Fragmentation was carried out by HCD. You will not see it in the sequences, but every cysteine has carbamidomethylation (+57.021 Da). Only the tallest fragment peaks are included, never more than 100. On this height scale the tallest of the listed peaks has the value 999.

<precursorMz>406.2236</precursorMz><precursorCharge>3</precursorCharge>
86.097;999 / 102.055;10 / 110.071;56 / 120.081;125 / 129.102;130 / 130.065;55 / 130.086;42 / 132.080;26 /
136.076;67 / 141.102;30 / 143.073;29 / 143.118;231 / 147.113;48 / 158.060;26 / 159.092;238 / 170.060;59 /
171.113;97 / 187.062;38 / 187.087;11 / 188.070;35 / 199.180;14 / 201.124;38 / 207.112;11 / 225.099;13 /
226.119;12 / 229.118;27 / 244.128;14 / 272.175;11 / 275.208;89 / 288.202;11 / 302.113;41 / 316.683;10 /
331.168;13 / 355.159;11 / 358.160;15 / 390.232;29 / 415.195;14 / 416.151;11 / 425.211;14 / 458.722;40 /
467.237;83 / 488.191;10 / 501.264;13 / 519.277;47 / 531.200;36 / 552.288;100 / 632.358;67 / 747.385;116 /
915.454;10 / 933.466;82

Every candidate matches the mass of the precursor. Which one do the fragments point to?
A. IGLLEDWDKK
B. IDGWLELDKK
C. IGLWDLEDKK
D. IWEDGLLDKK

C.

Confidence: secure
Labelled peaks: 147.113: y1; 275.208: y2; 390.232: y3; 519.277: y4; 632.358: y5; 316.683: y5^2; 747.385: y6; 933.466: y7; 467.237: y7^2; 552.288: y9^2; 171.113: b2; 129.102: y1-18; 130.086: y1-17; 501.264: y4-18; 915.454: y7-18; 458.722: y7-17^2; 143.118: a2; 201.124: int. DL-28; 229.118: int. DL; 244.128: int. DK; 302.113: int. WD; 358.160: int. DLE; 415.195: int. LWD; 86.097: Imm-L/I; 102.055: Imm-E; 159.092: Imm-W